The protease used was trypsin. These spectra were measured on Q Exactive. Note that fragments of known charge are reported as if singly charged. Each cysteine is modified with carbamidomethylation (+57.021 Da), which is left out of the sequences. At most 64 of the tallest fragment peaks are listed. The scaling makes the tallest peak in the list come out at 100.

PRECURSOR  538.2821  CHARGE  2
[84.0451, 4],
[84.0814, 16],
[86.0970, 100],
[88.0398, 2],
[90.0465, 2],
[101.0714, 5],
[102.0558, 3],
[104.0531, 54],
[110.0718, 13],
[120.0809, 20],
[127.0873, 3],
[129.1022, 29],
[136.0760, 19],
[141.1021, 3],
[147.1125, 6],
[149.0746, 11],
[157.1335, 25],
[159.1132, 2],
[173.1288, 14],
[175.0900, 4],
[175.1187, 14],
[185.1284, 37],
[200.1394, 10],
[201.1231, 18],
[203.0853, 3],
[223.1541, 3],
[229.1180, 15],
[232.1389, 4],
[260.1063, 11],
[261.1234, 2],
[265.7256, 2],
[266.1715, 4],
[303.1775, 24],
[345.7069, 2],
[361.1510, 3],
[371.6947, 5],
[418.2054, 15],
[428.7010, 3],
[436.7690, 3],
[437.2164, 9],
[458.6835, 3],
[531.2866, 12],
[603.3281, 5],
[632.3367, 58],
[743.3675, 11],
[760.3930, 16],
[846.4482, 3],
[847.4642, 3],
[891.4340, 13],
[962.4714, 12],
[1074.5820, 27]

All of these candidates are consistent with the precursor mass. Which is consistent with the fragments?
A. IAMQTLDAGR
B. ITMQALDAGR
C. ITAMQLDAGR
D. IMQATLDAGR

Selected: A, IAMQTLDAGR. Matching the b and y ions to the spectrum gives 10 for A, 6 for B, 6 for C and 7 for D.

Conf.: very strong
Identified fragments: y(1) at 175.1187, y(2) at 232.1389, y(3) at 303.1775, y(4) at 418.2054, y(5) at 531.2866, y(6) at 632.3367, y(7) at 760.3930, y(8) at 891.4340, y(9) at 962.4714, b(2) at 185.1284, y(7)-NH3 at 743.3675, y(7)-H2O++ at 371.6947, y(8)-H2O++ at 437.2164, a(2) at 157.1335, int AM-CO at 175.0900, int LD-CO at 201.1231, int AM at 203.0853, int LD at 229.1180, int MQ at 260.1063, int MQT at 361.1510, Q-NH3 immonium at 84.0451, L/I immonium at 86.0970, D immonium at 88.0398, Q immonium at 101.0714, M immonium at 104.0531